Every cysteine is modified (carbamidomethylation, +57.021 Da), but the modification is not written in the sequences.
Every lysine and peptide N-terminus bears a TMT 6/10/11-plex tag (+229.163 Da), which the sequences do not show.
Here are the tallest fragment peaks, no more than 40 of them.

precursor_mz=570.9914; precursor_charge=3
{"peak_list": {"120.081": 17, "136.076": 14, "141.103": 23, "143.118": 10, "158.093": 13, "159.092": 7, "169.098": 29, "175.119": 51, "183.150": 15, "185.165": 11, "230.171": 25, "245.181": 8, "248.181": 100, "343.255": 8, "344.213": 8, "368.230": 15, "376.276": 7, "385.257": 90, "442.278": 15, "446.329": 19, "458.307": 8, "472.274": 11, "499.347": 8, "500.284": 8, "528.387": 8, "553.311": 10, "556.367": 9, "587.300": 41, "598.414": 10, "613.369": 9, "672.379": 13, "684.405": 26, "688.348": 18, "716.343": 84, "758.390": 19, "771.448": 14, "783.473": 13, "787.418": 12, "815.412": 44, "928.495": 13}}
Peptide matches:
  NQDEVLVALDPLR (99%)
PTMs: only the fixed ones
Calculated monoisotopic mass: 1709.9515 Da
Bonds covered: 11 of 12
Observed mass: 1709.952 Da
Order not shown by the fragments: P11-L12
Annotated peaks: {"175.119": "y1", "385.257": "y3", "500.284": "y4", "613.369": "y5", "684.405": "y6", "783.473": "y7", "344.213": "b1", "472.274": "b2", "587.300": "b3", "716.343": "b4", "815.412": "b5", "928.495": "b6", "158.093": "y1-NH3", "368.230": "y3-NH3", "688.348": "a4", "787.418": "a5", "230.171": "cleaved tag"}

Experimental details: The sample originates from Drosophila melanogaster. The sample: extract: iPOND streptavidin pull-down of EdU-labelled nascent chromatin; multiplexed conditions: EdU pulse and thymidine chase replicates. Proteolysis: trypsin. Which fragmentation method? HCD.